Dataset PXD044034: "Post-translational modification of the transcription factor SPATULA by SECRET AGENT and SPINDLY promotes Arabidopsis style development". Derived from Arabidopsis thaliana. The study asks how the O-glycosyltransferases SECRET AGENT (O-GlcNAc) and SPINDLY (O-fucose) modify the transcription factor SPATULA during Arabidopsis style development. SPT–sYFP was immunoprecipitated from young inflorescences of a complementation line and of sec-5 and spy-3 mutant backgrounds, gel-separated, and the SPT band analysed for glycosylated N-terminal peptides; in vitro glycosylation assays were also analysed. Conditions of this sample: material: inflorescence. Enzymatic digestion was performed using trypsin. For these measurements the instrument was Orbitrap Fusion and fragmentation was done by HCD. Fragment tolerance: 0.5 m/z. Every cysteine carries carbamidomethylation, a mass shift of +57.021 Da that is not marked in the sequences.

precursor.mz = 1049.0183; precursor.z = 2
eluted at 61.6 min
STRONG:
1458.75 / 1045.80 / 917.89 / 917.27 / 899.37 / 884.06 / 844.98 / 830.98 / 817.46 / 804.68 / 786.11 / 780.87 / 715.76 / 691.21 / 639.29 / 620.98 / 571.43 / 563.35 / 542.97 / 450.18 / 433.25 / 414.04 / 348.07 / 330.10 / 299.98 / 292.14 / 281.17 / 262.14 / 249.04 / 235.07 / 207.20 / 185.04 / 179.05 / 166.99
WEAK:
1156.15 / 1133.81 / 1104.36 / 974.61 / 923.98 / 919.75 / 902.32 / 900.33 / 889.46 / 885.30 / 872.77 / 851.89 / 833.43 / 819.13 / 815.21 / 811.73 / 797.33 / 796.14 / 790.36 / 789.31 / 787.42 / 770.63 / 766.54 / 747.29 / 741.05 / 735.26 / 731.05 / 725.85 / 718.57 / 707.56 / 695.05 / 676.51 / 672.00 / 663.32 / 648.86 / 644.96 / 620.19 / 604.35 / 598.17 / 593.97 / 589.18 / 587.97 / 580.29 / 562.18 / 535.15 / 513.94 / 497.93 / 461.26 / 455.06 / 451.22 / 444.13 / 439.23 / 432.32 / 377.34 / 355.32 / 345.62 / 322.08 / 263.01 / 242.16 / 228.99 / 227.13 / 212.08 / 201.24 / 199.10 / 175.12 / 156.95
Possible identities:
* ILQPHSQIGAPMANPSYLC, 99%
Calculated monoisotopic mass: 2096.0183 Da
Precursor mass error: +1.8 ppm
Intensity explained: 15%
Bonds covered: 8 of 18
Species: Arabidopsis thaliana
Peptide ends: one end was not made by the enzyme
Peak labels: 179.05 = y1 | 199.10 = a2 | 227.13 = b2 | 292.14 = y2 | 355.32 = b3 | 455.06 = y3 | 571.43 = b5-H2O | 639.29 = y5 | 676.51 = b6 | 787.42 = b7-NH3 | 889.46 = a8 | 974.61 = b9 | 1458.75 = b14